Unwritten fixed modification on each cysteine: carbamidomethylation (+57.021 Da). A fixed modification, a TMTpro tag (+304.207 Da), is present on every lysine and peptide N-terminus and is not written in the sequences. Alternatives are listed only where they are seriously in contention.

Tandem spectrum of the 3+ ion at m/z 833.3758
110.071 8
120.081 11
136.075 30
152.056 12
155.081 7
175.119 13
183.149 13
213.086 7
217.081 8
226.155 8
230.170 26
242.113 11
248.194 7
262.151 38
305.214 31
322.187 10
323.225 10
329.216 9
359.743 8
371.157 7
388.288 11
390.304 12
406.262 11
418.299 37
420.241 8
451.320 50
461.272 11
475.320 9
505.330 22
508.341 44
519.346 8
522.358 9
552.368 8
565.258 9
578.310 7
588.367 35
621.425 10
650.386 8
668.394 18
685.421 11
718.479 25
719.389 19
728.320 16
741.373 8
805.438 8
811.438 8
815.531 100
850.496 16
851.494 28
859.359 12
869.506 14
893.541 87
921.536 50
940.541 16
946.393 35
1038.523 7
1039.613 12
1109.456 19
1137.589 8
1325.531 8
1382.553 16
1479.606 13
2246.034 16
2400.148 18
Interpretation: LSYLS[+79.9663]APGSEYSMYSTDSR (99%)
PTMs: phosphorylation on S5
Calculated mass: 2497.1045 Da
Mass error: +0.4 ppm
Share of listed intensity explained: 36%
Bond coverage: 13 of 18
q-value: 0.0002
Observed mass: 2497.106 Da
Explained peaks: {"b6-98": 921.54, "y2": 262.15, "b1": 418.30, "y8": 946.39, "cleaved tag": 305.21, "imm. Y": 136.08, "b2": 505.33, "y9": 1109.46, "b3": 668.39, "y6": 728.32, "y12": 1382.55, "b5-98": 850.50, "y1": 175.12, "y13": 1479.61, "y7": 859.36, "a1": 390.30, "int PGS": 242.11, "y5": 565.26, "b3-18": 650.39, "y11": 1325.53, "int PGSE": 371.16}

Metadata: Organism of origin: Mus musculus. Recorded for this sample: material: chondrocytes; extract: phosphopeptide enriched (Fe-NTA); fraction: 09. Peptides were produced with trypsin as the protease. Tandem mass spectra were obtained on Orbitrap Fusion Lumos.